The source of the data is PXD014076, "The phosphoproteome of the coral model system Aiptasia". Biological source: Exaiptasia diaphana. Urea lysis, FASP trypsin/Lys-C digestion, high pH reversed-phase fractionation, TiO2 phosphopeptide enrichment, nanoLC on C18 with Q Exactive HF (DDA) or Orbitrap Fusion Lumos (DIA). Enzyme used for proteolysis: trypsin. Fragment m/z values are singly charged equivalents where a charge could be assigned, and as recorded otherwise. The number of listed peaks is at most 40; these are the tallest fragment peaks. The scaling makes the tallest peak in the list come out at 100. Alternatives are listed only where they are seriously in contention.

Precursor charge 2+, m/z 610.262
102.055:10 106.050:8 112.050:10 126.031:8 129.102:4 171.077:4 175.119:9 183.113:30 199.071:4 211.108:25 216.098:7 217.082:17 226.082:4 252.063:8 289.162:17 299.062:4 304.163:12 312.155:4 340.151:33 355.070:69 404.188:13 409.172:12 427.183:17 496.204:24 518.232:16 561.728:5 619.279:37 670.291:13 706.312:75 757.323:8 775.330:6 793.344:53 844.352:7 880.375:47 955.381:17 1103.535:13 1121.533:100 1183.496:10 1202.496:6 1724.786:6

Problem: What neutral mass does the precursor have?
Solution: The neutral mass is 1218.509 Da, from (m/z − 1.00728) × 2.

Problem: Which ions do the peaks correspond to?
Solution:
mz,ion
102.055,immonium E
175.119,y(1)
183.113,a(2)
199.071,int(ES-H2O)
211.108,b(2)
216.098,int(TN)
217.082,int(ES)
289.162,y(2)
312.155,a(3)
340.151,b(3)
404.188,y(3)
409.172,b(4)-H2O
427.183,b(4)
496.204,b(5)-H2O
518.232,y(4)
619.279,y(5)
706.312,y(6)
775.330,y(7)-H2O
793.344,y(7)
880.375,y(8)

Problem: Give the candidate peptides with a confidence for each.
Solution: (-17.03)-QVESSSTNDNR (confident, 99%)

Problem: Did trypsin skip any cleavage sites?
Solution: Zero.